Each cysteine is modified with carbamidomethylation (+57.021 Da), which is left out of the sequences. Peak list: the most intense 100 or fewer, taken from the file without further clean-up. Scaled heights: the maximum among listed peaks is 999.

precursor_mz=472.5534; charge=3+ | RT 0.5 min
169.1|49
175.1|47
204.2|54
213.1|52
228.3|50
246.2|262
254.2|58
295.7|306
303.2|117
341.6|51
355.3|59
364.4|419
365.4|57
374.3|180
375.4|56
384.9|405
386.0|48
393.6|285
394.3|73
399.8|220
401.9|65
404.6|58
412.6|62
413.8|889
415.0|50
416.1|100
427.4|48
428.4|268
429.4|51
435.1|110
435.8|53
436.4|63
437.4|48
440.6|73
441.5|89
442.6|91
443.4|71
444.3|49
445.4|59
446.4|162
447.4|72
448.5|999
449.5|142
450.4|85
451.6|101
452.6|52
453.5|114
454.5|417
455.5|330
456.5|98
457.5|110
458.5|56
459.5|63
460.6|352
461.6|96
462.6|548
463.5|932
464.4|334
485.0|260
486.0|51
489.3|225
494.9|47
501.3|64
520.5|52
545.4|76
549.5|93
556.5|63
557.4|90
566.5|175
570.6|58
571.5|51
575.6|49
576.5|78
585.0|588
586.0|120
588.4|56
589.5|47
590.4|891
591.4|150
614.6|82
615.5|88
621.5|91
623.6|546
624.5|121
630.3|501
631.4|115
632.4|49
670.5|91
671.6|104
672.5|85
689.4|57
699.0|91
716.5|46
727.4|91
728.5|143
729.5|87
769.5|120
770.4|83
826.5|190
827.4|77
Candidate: HFTDEPVTDAQR
Probability correct: 0.99
Other candidates: n/a
PTMs: none | Chemical formula: C60H90N18O22 | Calculated mass: 1414.6477 Da | Intensity explained: 30% | Order taken from the database: H1-F2, T3-D4
Labelled peaks:
175.1,y1
303.2,y2
374.3,y3
489.3,y4
590.4,y5
295.7,y5++
689.4,y6
566.5,y10++
501.3,b4
630.3,b5
727.4,b6
364.4,b6++
826.5,b7
413.8,b7++
621.5,b11++
769.5,y7-NH3
557.4,b10++ or y10-H2O++
375.4,y3 iso1
591.4,y5 iso1
631.4,b5 iso1
827.4,b7 iso1

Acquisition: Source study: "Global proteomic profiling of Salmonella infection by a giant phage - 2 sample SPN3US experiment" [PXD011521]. Protein digestion was performed with trypsin. Run on LTQ Orbitrap Velos. MS2 resolution: low (0.5 m/z tolerance).